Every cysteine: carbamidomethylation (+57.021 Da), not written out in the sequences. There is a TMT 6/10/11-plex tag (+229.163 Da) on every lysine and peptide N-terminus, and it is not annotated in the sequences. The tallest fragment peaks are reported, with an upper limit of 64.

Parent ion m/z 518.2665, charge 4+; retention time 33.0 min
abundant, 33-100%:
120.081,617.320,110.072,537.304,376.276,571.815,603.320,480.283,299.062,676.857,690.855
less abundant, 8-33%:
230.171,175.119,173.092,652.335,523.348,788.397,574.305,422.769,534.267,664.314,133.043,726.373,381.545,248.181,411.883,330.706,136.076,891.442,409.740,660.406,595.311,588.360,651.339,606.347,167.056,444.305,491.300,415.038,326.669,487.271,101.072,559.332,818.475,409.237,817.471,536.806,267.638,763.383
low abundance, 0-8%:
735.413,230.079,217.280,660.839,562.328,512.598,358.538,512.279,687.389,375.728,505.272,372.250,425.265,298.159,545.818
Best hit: NVLGHMQQGGSPTPFDR
Confidence: 50%
Competing matches: something else (prob. 50%)
Measured neutral mass: 2069.037 Da
Fragment matches: 120.081 = imm F | 617.320 = b10-H2O 2+ | 110.072 = imm H | 230.171 = intact tag | 175.119 = y1 | 534.267 = y4 | 101.072 = imm Q | 267.638 = y4 2+ | 660.839 = b11-H2O 2+ | 375.728 = b5 2+ | 505.272 = b7 2+

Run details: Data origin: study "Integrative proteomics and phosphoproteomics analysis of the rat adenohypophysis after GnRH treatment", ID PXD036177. The sample was obtained from Rattus norvegicus. The sample: material: adenohypophysis; multiplexed conditions: negative control and GnRH (gonadorelin) treated. Enzyme: trypsin. Measured on Q Exactive HF (HCD).